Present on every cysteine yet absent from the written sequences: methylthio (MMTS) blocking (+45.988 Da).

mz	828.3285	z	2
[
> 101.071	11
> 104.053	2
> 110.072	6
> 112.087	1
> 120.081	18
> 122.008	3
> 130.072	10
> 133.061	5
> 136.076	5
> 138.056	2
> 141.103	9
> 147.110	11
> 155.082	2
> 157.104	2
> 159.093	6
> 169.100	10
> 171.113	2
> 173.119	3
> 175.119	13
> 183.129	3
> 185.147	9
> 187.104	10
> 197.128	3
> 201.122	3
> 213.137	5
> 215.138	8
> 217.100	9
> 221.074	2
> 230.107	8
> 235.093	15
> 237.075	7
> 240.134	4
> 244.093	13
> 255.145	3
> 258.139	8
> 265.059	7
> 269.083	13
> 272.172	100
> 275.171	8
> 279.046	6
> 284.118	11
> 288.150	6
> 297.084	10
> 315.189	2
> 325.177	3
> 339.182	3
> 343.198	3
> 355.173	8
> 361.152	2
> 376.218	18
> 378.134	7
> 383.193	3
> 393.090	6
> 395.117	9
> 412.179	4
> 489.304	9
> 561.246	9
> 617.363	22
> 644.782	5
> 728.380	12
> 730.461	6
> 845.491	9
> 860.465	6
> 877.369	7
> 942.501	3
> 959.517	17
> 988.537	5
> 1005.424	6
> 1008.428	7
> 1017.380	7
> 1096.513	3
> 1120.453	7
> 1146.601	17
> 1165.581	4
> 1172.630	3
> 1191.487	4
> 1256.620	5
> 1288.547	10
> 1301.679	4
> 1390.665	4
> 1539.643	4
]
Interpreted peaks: y1 175.119, y2 272.172, y6 728.380, y7 877.369, y8 1005.424, y9 1120.453, y10 1191.487, y11 1288.547, y11++ 644.782, y2-NH3 255.145, internal-APA 240.134, internal-DQC 393.090, internal-PADQ 412.179, Q immonium 101.071, M immonium 104.053, R-NH3 immonium 112.087, F immonium 120.081
Best match: FCAPADQCPIMDPR, 0.99
Modifications: only the fixed ones | Elemental formula: C68H106N18O20S5 | Precursor error: -0.6 ppm | Matched intensity: 33% | Backbone bonds with an ion: 8 of 13 | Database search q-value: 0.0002 | Protein: Phosphoenolpyruvate carboxykinase [GTP], mitochondrial (PCK2, P21642) | Location: 425-438 | Species: Gallus gallus | Neutral mass: 1654.642 Da | Order taken from the database: F1-A3, P9-D12

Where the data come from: Source organism: Gallus gallus. Spleen homogenized in SDS buffer, FASP digestion with trypsin/LysC after TCEP reduction and MMTS alkylation; nanoAcquity UPLC RP-18 160 min gradient, Q Exactive, data-dependent top-12 MS/MS, label-free quantification. Experimental condition: strain: specific-pathogen-free White Leghorn; material: spleen; time: 4 days post-infection. The peptides result from digestion with trypsin. MS/MS acquired on Q Exactive.